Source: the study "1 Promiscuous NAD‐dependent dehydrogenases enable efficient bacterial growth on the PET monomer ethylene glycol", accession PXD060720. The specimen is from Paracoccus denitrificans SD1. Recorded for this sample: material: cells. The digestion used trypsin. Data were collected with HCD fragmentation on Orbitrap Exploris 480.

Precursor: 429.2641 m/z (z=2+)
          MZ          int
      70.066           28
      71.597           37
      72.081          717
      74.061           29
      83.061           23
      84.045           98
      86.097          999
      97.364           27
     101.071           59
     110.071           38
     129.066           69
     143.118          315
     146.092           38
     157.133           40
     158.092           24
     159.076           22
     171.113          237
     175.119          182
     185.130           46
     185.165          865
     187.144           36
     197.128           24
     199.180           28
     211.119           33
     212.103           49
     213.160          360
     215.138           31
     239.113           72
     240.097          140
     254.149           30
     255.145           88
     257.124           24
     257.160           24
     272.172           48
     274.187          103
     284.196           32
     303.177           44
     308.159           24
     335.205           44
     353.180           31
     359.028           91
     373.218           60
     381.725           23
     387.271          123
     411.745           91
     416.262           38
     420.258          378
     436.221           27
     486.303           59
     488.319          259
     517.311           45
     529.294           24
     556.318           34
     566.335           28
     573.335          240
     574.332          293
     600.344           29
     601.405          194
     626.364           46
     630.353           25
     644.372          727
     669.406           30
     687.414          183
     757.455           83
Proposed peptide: AVLGTIAGR, 85%; AVIGTIAGR, 5%
These differ only by I and L, which have the same mass.
Modifications: none; Elemental formula: C37H68N12O11; Theoretical neutral mass: 856.5131 Da; Intensity explained: 62%; Protein: Nucleoside-binding protein (Pden_1766, A1B2W9); Species: Paracoccus denitrificans; Observed mass: 856.514 Da; Stretches of unproven order: A1-V2, A7-G8
Annotation (top candidate): {"imm L/I": 86.097, "int. VL-CO": 185.165, "imm V": 72.081, "parent-H2O^2": 420.258, "int. VL": 213.160, "a2": 143.118, "y6": 574.332, "b2": 171.113, "y7": 687.414, "y1": 175.119, "int. AG": 129.066, "int. AG-CO": 101.071, "int. IA": 185.130, "y5": 517.311, "y3": 303.177, "y7-H2O^2": 335.205, "int. IA-CO": 157.133, "y4": 416.262, "int. TI-CO": 187.144, "y6-H2O": 556.318, "b3": 284.196, "int. TI": 215.138, "y7-H2O": 669.406, "imm T": 74.061, "y1-NH3": 158.092, "int. TI-H2O": 197.128, "int. GT": 159.076}